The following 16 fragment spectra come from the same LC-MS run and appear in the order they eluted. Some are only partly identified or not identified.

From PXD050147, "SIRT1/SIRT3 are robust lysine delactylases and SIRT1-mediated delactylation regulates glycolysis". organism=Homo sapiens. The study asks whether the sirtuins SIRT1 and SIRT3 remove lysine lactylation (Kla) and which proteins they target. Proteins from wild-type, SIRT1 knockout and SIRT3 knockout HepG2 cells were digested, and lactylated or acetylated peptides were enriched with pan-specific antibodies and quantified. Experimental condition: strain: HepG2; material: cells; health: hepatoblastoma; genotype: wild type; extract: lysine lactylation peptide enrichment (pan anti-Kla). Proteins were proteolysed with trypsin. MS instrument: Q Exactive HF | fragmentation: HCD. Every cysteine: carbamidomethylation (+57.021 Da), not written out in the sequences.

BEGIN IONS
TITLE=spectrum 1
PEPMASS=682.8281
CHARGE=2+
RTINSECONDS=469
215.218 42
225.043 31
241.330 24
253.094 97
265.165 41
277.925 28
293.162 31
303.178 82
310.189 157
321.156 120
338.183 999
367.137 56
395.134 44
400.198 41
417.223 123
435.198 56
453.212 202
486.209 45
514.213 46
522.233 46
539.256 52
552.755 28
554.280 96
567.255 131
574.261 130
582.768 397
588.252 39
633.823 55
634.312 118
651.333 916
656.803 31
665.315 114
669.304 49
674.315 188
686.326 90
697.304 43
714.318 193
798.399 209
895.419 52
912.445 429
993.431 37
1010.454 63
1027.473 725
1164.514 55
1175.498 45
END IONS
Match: K[Lactyl]HDNFPHNQR, probability 90%
Mods: lactylation on K1
Theoretical neutral mass: 1363.6381 Da
Bonds covered: 8 of 9
Stretches of unproven order: Q9-R10
Peak labels: 338.183 -> b2; 651.333 -> y5; 1027.473 -> y8; 912.445 -> y7; 582.768 -> y9^2; 798.399 -> y6; 453.212 -> b3; 714.318 -> b5; 674.315 -> parent-NH3^2; 310.189 -> a2; 567.255 -> b4; 574.261 -> y9-NH3^2; 417.223 -> y3; 321.156 -> b2-NH3; 634.312 -> y5-NH3; 253.094 -> internal-HD; 554.280 -> y4; 686.326 -> a5; 303.178 -> y2; 1010.454 -> y8-NH3; 367.137 -> internal-HDN; 435.198 -> b3-H2O; 895.419 -> y7-NH3; 539.256 -> a4; 697.304 -> b5-NH3; 400.198 -> y3-NH3

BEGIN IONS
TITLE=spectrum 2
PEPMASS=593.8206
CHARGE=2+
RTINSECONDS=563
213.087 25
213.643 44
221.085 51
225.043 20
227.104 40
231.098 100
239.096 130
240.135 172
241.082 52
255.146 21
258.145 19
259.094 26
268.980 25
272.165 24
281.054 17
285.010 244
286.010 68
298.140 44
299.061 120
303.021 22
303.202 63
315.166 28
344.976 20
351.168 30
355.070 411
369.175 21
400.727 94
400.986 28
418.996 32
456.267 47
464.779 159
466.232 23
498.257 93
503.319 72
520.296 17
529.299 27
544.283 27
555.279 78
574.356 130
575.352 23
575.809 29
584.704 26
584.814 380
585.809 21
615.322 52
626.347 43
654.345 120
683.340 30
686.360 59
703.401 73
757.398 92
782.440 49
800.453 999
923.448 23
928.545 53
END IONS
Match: EEKPEAK[Lactyl]GVK, probability 75%; something unlisted, probability 25%
Peak labels: 800.453 -> y7; 584.814 -> parent-H2O^2; 240.135 -> internal-EK-H2O; 464.779 -> y8^2; 574.356 -> y5; 654.345 -> internal-PEAK[Lactyl]GV; 231.098 -> a2; 400.727 -> y7^2; 498.257 -> internal-PEAK[Lactyl]; 555.279 -> internal-PEAK[Lactyl]G; 703.401 -> y6; 503.319 -> y4; 303.202 -> y3; 928.545 -> y8; 241.082 -> b2-H2O; 782.440 -> y7-H2O; 456.267 -> y8-NH3^2; 298.140 -> b5-H2O^2; 227.104 -> internal-PE; 529.299 -> y9^2; 259.094 -> b2; 923.448 -> b8-H2O; 466.232 -> b4-H2O; 369.175 -> b3-H2O; 258.145 -> internal-EK; 520.296 -> y9-H2O^2

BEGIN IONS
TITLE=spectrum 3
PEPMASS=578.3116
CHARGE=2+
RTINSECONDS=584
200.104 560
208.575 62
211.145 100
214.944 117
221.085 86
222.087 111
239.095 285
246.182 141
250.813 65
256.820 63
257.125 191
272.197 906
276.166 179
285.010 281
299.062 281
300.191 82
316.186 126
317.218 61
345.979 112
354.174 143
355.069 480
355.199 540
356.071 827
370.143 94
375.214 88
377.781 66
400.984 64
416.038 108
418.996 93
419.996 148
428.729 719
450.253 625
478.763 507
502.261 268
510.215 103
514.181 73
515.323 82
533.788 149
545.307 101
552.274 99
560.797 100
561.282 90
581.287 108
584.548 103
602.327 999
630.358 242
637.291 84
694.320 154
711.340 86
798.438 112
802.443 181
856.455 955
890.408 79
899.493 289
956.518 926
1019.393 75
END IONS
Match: AQGPK[Lactyl]GGGNAVK, probability 90%
Mods: lactylation on K5
Theoretical neutral mass: 1154.6044 Da
Bonds covered: 7 of 11
Stretches of unproven order: A1-Q2, G7-N9, V11-K12
Peak labels: 602.327 -> y7; 956.518 -> y10; 450.253 -> y9^2; 200.104 -> b2; 355.199 -> internal-GPK[Lactyl]; 478.763 -> y10^2; 899.493 -> y9; 257.125 -> b3; 802.443 -> y8; 246.182 -> y2; 545.307 -> y6; 300.191 -> y3-NH3; 317.218 -> y3

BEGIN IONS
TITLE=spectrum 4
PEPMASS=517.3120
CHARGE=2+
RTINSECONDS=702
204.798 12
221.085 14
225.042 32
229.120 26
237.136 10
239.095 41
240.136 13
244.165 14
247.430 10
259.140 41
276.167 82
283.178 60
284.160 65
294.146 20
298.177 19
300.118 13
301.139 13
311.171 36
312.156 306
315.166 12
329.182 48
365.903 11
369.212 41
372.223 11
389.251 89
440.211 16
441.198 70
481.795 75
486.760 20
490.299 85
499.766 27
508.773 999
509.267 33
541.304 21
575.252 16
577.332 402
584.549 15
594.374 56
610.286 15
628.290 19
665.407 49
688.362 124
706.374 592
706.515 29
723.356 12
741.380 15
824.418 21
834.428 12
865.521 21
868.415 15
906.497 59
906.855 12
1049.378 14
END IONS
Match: APK[Lactyl]APRPPK, probability 40%; something unlisted, probability 60%
Peak labels: 481.795 -> y8^2; 594.374 -> y5; 665.407 -> y6; 369.212 -> b3; 865.521 -> y7; 244.165 -> y2

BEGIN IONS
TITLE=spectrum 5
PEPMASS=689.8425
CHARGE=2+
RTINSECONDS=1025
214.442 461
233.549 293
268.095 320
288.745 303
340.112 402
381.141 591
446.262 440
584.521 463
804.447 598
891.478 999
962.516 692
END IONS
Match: EGTEASASK[Lactyl]GLEK, probability 35%; something unlisted, probability 65%
Peak labels: 891.478 -> y8; 962.516 -> y9; 804.447 -> y7; 446.262 -> y4

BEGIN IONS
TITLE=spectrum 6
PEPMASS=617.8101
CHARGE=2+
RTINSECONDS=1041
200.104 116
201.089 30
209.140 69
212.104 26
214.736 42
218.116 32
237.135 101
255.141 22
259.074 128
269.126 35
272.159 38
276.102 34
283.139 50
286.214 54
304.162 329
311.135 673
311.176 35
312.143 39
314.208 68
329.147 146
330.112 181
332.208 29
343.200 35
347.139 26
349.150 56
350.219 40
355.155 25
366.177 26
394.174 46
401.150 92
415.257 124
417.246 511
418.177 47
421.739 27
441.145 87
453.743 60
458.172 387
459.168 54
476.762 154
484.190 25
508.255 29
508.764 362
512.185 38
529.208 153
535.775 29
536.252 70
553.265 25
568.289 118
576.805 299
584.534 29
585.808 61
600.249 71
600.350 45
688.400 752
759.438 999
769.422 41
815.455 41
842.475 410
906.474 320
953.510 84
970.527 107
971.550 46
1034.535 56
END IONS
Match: EAQM[Oxidation]AAK[Lactyl]LER, probability 90%
Mods: oxidation on M4 and lactylation on K7
Theoretical neutral mass: 1233.6023 Da
Bonds covered: 6 of 9
Stretches of unproven order: E1-A2, A6-K7, E9-R10
Peak labels: 759.438 -> y6; 688.400 -> y5; 311.135 -> b3-H2O; 417.246 -> y3; 842.475 -> y7-CH4SO; 458.172 -> b4-H2O; 508.764 -> y8-H2O^2; 304.162 -> y2; 906.474 -> y7; 529.208 -> b5-H2O; 329.147 -> b3; 200.104 -> internal-AQ; 600.249 -> b6-H2O; 314.208 -> internal-K[Lactyl]L; 585.808 -> parent-CH4SO^2; 453.743 -> y7^2; 1034.535 -> y8; 286.214 -> internal-K[Lactyl]L-CO; 418.177 -> internal-AQM[Oxidation]A; 272.159 -> internal-AK[Lactyl]; 343.200 -> internal-AAK[Lactyl]; 276.102 -> internal-QM[Oxidation]; 201.089 -> b2; 421.739 -> y7-CH4SO^2; 347.139 -> internal-AQM[Oxidation]

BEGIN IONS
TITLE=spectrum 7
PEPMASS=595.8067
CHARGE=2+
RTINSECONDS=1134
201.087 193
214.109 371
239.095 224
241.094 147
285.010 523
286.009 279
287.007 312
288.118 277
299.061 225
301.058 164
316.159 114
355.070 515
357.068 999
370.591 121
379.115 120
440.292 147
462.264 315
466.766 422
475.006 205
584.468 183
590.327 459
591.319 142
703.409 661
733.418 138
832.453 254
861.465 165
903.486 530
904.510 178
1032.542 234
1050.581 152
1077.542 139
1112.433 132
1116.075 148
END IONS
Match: SAEAELQSK[Lactyl]R, probability 75%; something unlisted, probability 25%
Peak labels: 703.409 -> y5; 903.486 -> y7; 590.327 -> y4; 462.264 -> y3; 288.118 -> b3; 832.453 -> y6; 1032.542 -> y8

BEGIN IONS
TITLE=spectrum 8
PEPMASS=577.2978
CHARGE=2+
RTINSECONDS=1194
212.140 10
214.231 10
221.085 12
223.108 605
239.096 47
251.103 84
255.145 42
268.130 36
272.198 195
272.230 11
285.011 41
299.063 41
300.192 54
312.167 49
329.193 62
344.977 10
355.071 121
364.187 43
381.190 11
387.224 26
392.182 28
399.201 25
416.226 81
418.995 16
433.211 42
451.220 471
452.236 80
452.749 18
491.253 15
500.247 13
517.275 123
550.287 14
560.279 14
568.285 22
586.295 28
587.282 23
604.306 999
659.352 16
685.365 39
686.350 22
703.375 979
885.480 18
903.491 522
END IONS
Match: SYK[Lactyl]VSTSGPR, probability 90%
Mods: lactylation on K3
Theoretical neutral mass: 1152.5775 Da
Bonds covered: 6 of 9
Stretches of unproven order: S1-Y2, G8-R10
Peak labels: 604.306 -> y6; 703.375 -> y7; 223.108 -> a2; 903.491 -> y8; 451.220 -> b3; 272.198 -> internal-K[Lactyl]V-CO; 517.275 -> y5; 251.103 -> b2; 416.226 -> y4; 329.193 -> y3; 300.192 -> internal-K[Lactyl]V; 312.167 -> y3-NH3; 364.187 -> internal-YK[Lactyl]; 433.211 -> b3-H2O; 255.145 -> y2-NH3; 685.365 -> y7-H2O; 586.295 -> y6-H2O; 387.224 -> internal-K[Lactyl]VS; 399.201 -> y4-NH3; 587.282 -> y6-NH3; 686.350 -> y7-NH3; 885.480 -> y8-H2O; 550.287 -> b4; 500.247 -> y5-NH3

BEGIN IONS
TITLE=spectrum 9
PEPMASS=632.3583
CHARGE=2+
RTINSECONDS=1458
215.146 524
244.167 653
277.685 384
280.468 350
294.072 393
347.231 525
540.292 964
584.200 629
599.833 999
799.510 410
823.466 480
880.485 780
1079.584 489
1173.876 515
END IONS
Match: ALAQGPHIEK[Lactyl]K, probability 30%; ALAQGPHIEKK[Lactyl], probability 10%; something unlisted, probability 60%
The fragments leave the site open.
Peak labels for the first candidate: 540.292 -> y9^2; 880.485 -> y7; 347.231 -> y2; 1079.584 -> y9; 823.466 -> y6

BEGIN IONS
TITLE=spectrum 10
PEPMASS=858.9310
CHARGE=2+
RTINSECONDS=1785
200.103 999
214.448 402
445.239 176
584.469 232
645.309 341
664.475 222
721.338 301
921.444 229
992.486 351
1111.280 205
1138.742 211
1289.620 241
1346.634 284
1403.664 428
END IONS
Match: AQLGGPEAAK[Lactyl]SDETAAK at M+1, probability 40%; something unlisted, probability 60%
Peak labels: 200.103 -> b2; 1403.664 -> y14; 992.486 -> y9; 645.309 -> y12^2; 721.338 -> y7; 1346.634 -> y13; 1289.620 -> y12; 921.444 -> y8

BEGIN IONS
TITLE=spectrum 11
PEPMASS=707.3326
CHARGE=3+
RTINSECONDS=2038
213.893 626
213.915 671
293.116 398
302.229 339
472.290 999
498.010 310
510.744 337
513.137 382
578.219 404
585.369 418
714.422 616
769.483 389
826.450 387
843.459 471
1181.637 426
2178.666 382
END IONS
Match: VASETHSEGSEYEELPK[Lactyl]R, probability 40%; something unlisted, probability 60%
Peak labels: 472.290 -> y3; 714.422 -> y5; 843.459 -> y6; 585.369 -> y4

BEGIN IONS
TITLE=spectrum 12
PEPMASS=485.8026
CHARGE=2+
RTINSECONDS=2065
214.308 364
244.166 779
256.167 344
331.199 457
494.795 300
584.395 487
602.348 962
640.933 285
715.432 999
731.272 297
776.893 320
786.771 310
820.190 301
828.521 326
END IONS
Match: AALLK[Lactyl]ASPK, probability 90%
Mods: lactylation on K5
Theoretical neutral mass: 969.5859 Da
Bonds covered: 5 of 8
Stretches of unproven order: K5-A6, P8-K9
Peak labels: 715.432 -> y6; 602.348 -> y5; 244.166 -> y2; 331.199 -> y3; 256.167 -> b3; 828.521 -> y7

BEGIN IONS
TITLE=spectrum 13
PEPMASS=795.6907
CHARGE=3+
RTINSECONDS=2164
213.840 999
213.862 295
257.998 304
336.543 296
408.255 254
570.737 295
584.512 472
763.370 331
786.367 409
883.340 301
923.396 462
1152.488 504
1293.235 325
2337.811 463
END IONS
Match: GHVLSYEGGM[Oxidation]SVTQCSK[Lactyl]EDGR, probability 40%; something unlisted, probability 60%
Peak labels: 1152.488 -> y9; 923.396 -> y7; 786.367 -> b7; 763.370 -> y6

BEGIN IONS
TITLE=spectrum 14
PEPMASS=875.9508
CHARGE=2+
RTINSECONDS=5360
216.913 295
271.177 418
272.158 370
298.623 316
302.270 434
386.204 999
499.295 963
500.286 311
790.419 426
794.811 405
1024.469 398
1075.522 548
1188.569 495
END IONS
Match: K[Lactyl]ANLLDSM[Oxidation]FGSPGGLR, probability 40%; something unlisted, probability 60%
Peak labels: 386.204 -> b3; 499.295 -> b4; 1075.522 -> y11-CH4SO; 790.419 -> y8; 271.177 -> y2-NH3; 1024.469 -> y10; 272.158 -> b2

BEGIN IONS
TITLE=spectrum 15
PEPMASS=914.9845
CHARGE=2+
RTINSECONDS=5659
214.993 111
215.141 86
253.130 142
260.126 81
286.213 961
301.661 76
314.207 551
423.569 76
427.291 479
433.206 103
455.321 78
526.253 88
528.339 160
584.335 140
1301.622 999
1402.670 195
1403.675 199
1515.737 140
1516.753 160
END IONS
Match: K[Lactyl]LLTPAEEVLTEEER, probability 40%; something unlisted, probability 60%
Peak labels: 1301.622 -> y11; 286.213 -> a2; 314.207 -> b2; 427.291 -> b3; 1403.675 -> y12 M+1; 1402.670 -> y12; 528.339 -> b4; 433.206 -> y3; 526.253 -> internal-PAEEV; 215.141 -> internal-LT

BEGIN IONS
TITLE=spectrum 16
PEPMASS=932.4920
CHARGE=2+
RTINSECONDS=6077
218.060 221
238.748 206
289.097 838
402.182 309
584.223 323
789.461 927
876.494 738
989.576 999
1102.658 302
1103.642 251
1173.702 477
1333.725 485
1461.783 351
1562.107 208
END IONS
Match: GCALQCAILSPAFK[Lactyl]VR at M+1, probability 90%
Mods: lactylation on K14
Theoretical neutral mass: 1861.9543 Da
Bonds covered: 9 of 15
Stretches of unproven order: G1-C2, P11-R16
Peak labels: 989.576 -> y8; 789.461 -> y6; 289.097 -> b3; 876.494 -> y7; 1333.725 -> y11; 1173.702 -> y10; 1461.783 -> y12; 402.182 -> b4; 1102.658 -> y9; 218.060 -> b2